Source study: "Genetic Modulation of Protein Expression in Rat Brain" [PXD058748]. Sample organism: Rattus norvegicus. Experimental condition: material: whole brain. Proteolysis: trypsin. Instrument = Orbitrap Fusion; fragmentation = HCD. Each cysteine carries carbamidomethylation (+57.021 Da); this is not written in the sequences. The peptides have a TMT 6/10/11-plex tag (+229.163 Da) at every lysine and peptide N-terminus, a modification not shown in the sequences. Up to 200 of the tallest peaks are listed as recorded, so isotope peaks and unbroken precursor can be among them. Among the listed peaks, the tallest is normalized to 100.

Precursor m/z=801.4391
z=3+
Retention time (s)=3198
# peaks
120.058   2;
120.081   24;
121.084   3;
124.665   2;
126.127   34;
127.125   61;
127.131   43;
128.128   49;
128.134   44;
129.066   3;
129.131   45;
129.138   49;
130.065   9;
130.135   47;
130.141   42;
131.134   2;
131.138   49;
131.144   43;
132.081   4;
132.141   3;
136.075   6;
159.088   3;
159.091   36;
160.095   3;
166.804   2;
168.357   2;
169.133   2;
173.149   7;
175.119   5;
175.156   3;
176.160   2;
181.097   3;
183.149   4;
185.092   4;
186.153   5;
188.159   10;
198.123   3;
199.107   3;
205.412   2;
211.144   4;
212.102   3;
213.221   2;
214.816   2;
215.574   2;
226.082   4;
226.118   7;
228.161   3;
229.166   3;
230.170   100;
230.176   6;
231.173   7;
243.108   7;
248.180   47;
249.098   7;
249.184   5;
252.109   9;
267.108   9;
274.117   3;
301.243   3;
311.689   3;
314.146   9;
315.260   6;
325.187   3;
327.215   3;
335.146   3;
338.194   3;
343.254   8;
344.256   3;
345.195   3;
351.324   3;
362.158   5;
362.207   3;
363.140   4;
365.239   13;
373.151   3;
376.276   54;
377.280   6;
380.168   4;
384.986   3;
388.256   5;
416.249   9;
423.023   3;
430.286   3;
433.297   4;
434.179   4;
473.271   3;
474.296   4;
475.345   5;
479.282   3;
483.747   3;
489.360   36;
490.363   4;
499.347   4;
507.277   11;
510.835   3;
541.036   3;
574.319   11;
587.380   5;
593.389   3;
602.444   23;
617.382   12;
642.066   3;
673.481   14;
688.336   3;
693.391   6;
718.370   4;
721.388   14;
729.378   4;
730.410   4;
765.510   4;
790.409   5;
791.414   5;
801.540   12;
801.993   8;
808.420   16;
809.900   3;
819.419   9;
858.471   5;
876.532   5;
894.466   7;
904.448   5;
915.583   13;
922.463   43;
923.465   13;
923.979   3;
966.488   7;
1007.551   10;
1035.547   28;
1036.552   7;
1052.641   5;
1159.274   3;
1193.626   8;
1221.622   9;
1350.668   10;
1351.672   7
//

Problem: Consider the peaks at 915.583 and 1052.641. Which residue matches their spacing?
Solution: The interval measures 137.058 and matches histidine (H), residue mass 137.059.

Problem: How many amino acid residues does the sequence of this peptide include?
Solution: Residue count: 16.

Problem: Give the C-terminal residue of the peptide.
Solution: K (lysine).

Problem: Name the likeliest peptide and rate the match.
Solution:
1) WGTFSNLWEHNQAIIK [0.99]

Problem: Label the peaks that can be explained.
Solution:
ion	m/z
intact tag	230.170
reporter	127.125
y1	376.276
reporter	129.138
reporter	131.138
reporter	128.128
reporter	130.135
reporter	129.131
reporter	128.134
b6	922.463
reporter	127.131
reporter	131.144
reporter	130.141
y2	489.360
imm W	159.091
reporter	126.127
b7	1035.547
imm F	120.081
y3	602.444
b5	808.420
b4	721.388
y4	673.481
b6 M+1	923.465
y6	915.583
b3	574.319
b9	1350.668
a7	1007.551
int EH	267.108
int HN	252.109
b1	416.249
b8	1221.622
int NQA	314.146
a8	1193.626
b7 M+1	1036.552
intact tag M+1	231.173
a6	894.466
int EH-H2O	249.098
int NQ	243.108
b9 M+1	1351.672
y1 M+1	377.280
a4	693.391
a1	388.256
y7	1052.641
b6-H2O	904.448
b5-H2O	790.409
b5-H2O M+1	791.414
int HNQ	380.168
y2 M+1	490.363
b2	473.271
reporter M+1	132.141
imm W M+1	160.095
imm F M+1	121.084
reporter	131.134
Another precursor seems to contribute: NYPNTFWM[Oxidation]NPQYLIK (3+), giving b2 507.277, b4 718.370, y4 765.510, b5 819.419, b6 966.488